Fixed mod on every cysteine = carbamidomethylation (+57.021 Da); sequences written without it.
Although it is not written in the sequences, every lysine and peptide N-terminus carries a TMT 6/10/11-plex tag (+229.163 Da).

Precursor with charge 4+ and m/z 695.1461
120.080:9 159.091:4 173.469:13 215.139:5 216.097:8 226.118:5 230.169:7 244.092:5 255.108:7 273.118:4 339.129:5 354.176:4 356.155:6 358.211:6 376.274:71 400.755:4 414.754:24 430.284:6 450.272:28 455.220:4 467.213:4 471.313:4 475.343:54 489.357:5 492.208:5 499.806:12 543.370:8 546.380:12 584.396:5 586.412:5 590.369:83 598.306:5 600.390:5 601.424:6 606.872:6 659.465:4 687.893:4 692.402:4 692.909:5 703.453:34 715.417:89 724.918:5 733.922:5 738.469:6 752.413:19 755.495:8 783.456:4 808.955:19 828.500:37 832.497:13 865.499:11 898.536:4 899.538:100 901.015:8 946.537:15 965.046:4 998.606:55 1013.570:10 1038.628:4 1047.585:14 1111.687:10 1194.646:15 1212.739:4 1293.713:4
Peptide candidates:
1) SILGDIAVLTNGTVFTNELDVK (99%)
Modifications: only the fixed ones; Theoretical neutral mass: 2776.5628 Da; Share of listed intensity explained: 70%; Protein: Mitochondrial heat shock protein 60-like protein (CTHT_0006080, G0RYB3); Residues: 313-334; Species: Chaetomium thermophilum; Measured neutral mass: 2776.555 Da
Peak labels: 899.538 (b7); 715.417 (b5); 590.369 (y3); 376.274 (y1); 998.606 (b8); 475.343 (y2); 828.500 (b6); 703.453 (y4); 1194.646 (y8); 946.537 (y6); 1047.585 (y7); 832.497 (y5); 1111.687 (b9); 120.080 (imm(F)); 543.370 (b3); 216.097 (TN internal); 230.169 (whole tag); 255.108 (TNG-H2O internal); 430.284 (b2); 244.092 (NE internal); 492.208 (FTNE internal); 215.139 (LT internal); 600.390 (b4); 1293.713 (y9); 273.118 (TNG internal); 1212.739 (b10)

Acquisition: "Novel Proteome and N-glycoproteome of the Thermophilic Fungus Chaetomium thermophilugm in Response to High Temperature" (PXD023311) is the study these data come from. organism=Thermochaetoides thermophila. Experimental condition: strain: CGMCC 3.17990; material: mycelium; medium: CCM medium; time: 3 days growth; temperature: 30, 50 and 55 °C mixed in one TMT set; fraction: 12. The peptides result from digestion with trypsin. Mass spectrometer: Q Exactive Plus. Fragmentation method: HCD.